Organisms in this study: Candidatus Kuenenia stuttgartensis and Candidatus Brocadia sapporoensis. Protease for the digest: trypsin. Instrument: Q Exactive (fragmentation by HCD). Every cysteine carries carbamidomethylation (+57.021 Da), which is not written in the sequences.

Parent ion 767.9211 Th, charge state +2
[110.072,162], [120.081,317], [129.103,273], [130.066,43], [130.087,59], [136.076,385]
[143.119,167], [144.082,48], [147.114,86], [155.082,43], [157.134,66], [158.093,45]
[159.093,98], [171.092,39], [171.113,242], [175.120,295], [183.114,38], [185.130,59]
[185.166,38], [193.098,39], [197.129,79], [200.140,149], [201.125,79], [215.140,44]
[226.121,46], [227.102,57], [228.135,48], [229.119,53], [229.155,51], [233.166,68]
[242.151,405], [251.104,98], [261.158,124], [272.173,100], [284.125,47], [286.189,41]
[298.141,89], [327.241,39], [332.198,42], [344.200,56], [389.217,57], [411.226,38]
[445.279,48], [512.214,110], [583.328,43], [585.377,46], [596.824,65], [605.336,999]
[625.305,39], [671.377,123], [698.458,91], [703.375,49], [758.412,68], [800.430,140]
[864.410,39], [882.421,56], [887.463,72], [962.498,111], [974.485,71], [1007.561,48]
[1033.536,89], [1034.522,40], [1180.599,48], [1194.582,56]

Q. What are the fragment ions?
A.
y1 +K 147.114
y2 +N 261.158
y4 +AI 445.279
y6 +PE 671.377
y7 +S 758.412
y9 +GF 962.498
y10 +A 1033.536
y11 +F 1180.599
b2 +GI 171.113
b3 +A 242.151
y1-H2O 129.103
y1-NH3 130.087
y8-H2O 887.463
a2 143.119
int. PEA 298.141
int. ALF 332.198
int. LFAG 389.217
int. PEAI 411.226
imm(F) 120.081

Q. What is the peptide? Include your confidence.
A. GIALFAGFSPEAINK (prob. 99%)

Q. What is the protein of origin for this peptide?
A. Peptidase M1 membrane alanine aminopeptidase domain-containing protein (KsCSTR_49530, Q1PVE4, Kuenenia stuttgartiensis), residues 649 to 663.

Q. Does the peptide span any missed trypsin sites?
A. None.

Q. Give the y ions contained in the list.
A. y1, y2, y4, y6, y7, y9, y10 and y11.

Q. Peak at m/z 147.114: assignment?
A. Peak at m/z 147.114, assigned y1: the last residue (K), charge 1+.